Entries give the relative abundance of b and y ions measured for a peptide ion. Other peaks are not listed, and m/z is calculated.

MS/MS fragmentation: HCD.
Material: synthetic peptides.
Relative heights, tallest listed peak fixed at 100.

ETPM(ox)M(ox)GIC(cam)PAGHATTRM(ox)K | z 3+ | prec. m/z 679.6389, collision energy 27
[147.113,6] <y1+>
[231.098,5] <b2+>
[430.724,4] <y7++>
[459.235,5] <y8++>
[543.280,14] <y10++>
[623.295,25] <y11++>
[679.837,100] <y12++>
[708.348,29] <y13++>
[723.382,5] <y6+>
[781.865,27] <y14++>
[855.383,5] <y15++>
[903.910,20] <y16++>

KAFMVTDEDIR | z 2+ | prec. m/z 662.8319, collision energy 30
[175.119,13] <y1+>
[200.139,12] <b2+>
[288.203,100] <y2+>
[347.208,11] <b3+>
[403.230,3] <y3+>
[478.248,11] <b4+>
[532.273,12] <y4+>
[577.317,13] <b5+>
[647.299,7] <y5+>
[678.364,3] <b6+>
[748.347,41] <y6+>
[793.391,4] <b7+>
[847.416,38] <y7+>
[978.456,33] <y8+>
[1037.461,32] <b9+>
[1125.525,44] <y9+>
[1196.562,30] <y10+>

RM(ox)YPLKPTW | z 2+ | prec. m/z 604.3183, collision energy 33
[205.097,10] <y1+>
[282.634,1] <b4++>
[304.144,2] <b2+>
[306.145,28] <y2+>
[403.198,68] <y3+>
[451.749,13] <b7++>
[467.207,8] <b3+>
[502.273,10] <b8++>
[531.293,6] <y4+>
[677.344,25] <b5+>
[741.429,100] <y6+>
[805.439,53] <b6+>
[904.493,1] <y7+>
[1003.539,1] <b8+>
[1051.528,1] <y8+>

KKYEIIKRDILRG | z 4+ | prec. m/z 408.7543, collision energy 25
[129.102,22] <b2++>
[232.140,1] <y2+>
[257.197,2] <b2+>
[275.155,1] <b4++>
[324.210,9] <y8+++>
[331.697,5] <b5++>
[345.224,3] <y3+>
[353.894,1] <b8+++>
[361.905,32] <y9+++>
[365.222,3] <y6++>
[392.236,7] <b9+++>
[429.269,51] <y7++>
[458.309,6] <y4+>
[459.273,34] <y11+++>
[485.811,68] <y8++>
[501.972,100] <y12+++>
[542.353,19] <y9++>
[549.303,6] <b4+>
[573.336,1] <y5+>
[606.875,8] <y10++>
[662.387,3] <b5+>
[688.406,10] <y11++>

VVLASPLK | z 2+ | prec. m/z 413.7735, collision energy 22
[147.113,2] <y1+>
[199.144,40] <b2+>
[260.197,1] <y2+>
[312.228,4] <b3+>
[314.705,6] <y6++>
[357.250,3] <y3+>
[364.239,3] <y7++>
[383.265,2] <b4+>
[444.282,6] <y4+>
[515.319,14] <y5+>
[628.403,100] <y6+>
[727.471,9] <y7+>

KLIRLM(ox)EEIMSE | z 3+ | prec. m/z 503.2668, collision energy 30
[148.060,100] <y1+>
[235.092,69] <y2+>
[242.186,7] <b2+>
[366.133,3] <y3+>
[450.770,2] <b7++>
[515.292,48] <b8++>
[571.834,69] <b9++>
[637.354,26] <b10++>
[680.870,11] <b11++>
[1029.576,8] <b8+>
[1142.660,10] <b9+>

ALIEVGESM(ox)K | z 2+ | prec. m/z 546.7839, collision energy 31
[147.113,31] <y1+>
[185.128,95] <b2+>
[294.148,5] <y2+>
[298.213,21] <b3+>
[381.180,16] <y3+>
[427.255,21] <b4+>
[454.723,19] <y8++>
[510.223,12] <y4+>
[567.244,82] <y5+>
[666.313,98] <y6+>
[795.355,100] <y7+>
[908.439,64] <y8+>

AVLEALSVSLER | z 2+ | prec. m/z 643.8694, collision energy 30
[171.113,50] <b2+>
[175.119,11] <y1+>
[284.197,25] <b3+>
[304.162,3] <y2+>
[413.239,13] <b4+>
[417.246,9] <y3+>
[484.277,19] <b5+>
[502.275,2] <y9++>
[504.278,31] <y4+>
[558.817,6] <y10++>
[597.361,3] <b6+>
[603.346,34] <y5+>
[684.393,2] <b7+>
[690.378,95] <y6+>
[803.462,69] <y7+>
[874.499,100] <y8+>
[1003.542,79] <y9+>
[1116.626,44] <y10+>

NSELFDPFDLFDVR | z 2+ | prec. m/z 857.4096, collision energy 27
[175.119,10] <y1+>
[202.082,38] <b2+>
[274.187,18] <y2+>
[331.125,52] <b3+>
[444.209,30] <b4+>
[536.283,7] <y4+>
[591.277,10] <b5+>
[649.367,9] <y5+>
[1008.515,100] <y8+>
[1123.542,50] <y9+>
[1270.610,44] <y10+>
[1383.694,19] <y11+>

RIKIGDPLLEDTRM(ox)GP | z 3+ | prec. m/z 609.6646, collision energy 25
[116.071,9] <y1+>
[173.092,5] <y2+>
[270.192,5] <b2+>
[320.127,4] <y3+>
[342.214,47] <b6++>
[390.740,8] <b7++>
[398.287,2] <b3+>
[411.177,3] <y7++>
[447.282,100] <b8++>
[467.719,12] <y8++>
[476.229,5] <y4+>
[503.824,77] <b9++>
[511.371,4] <b4+>
[568.345,31] <b10++>
[572.787,54] <y10++>
[577.276,28] <y5+>
[625.859,38] <b11++>
[676.383,3] <b12++>
[683.420,47] <b6+>
[692.303,34] <y6+>
[754.433,8] <b13++>
[780.473,1] <b7+>
[821.346,66] <y7+>
[827.951,4] <b14++>
[856.462,8] <b15++>
[893.557,10] <b8+>
[934.430,47] <y8+>
[1006.641,3] <b9+>
[1047.514,4] <y9+>
[1144.567,11] <y10+>

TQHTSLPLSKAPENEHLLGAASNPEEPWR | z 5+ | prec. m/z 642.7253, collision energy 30
[175.119,16] <y1+>
[229.629,5] <y3++>
[230.114,12] <b2+>
[367.172,18] <b3+>
[407.198,100] <y6++>
[458.251,76] <y3+>
[468.220,4] <b4+>
[555.252,5] <b5+>
[569.281,19] <y15+++>
[582.822,12] <b11++>
[587.294,73] <y4+>
[590.964,19] <b16+++>
[628.659,11] <b17+++>
[666.353,12] <b18+++>
[668.336,24] <b6+>
[685.360,21] <b19+++>
[709.039,29] <b20+++>
[716.336,37] <y5+>
[732.718,12] <b21+++>
[761.729,6] <b22+++>
[799.743,5] <b23+++>
[813.389,64] <y6+>
[878.473,6] <b8+>
[885.942,9] <b16++>
[942.484,5] <b17++>
[965.505,5] <b9+>

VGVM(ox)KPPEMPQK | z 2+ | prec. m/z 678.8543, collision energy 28
[147.113,12] <y1+>
[256.166,11] <b3+>
[372.224,28] <y3+>
[403.201,27] <b4+>
[477.758,2] <y8++>
[503.265,18] <y4+>
[531.296,15] <b5+>
[551.275,18] <y9++>
[600.809,7] <y10++>
[605.802,3] <b11++>
[628.349,5] <b6+>
[629.320,17] <y11++>
[729.360,5] <y6+>
[826.413,100] <y7+>
[854.444,10] <b8+>
[954.508,14] <y8+>
[985.485,21] <b9+>
[1101.543,5] <y9+>
[1210.596,6] <b11+>

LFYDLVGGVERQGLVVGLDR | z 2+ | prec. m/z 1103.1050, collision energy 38
[175.119,92] <y1+>
[261.160,48] <b2+>
[290.146,7] <y2+>
[403.230,2] <y3+>
[424.223,5] <b3+>
[460.251,18] <y4+>
[539.250,40] <b4+>
[556.830,25] <y10++>
[559.320,15] <y5+>
[652.334,8] <b5+>
[658.388,8] <y6+>
[670.886,2] <y12++>
[699.397,8] <y13++>
[727.907,8] <y14++>
[751.403,1] <b6+>
[771.472,5] <y7+>
[777.442,8] <y15++>
[828.494,16] <y8+>
[833.984,100] <y16++>
[891.497,5] <y17++>
[956.552,15] <y9+>
[973.029,4] <y18++>
[1046.563,4] <y19++>
[1249.658,5] <b11+>
[1377.716,4] <b12+>

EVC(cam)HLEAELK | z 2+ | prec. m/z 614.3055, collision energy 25
[147.113,56] <y1+>
[229.118,15] <b2+>
[260.197,50] <y2+>
[500.250,100] <y8++>
[549.784,11] <y9++>
[589.319,14] <y5+>
[839.462,14] <y7+>
[968.414,52] <b8+>
[999.493,12] <y8+>
[1081.498,16] <b9+>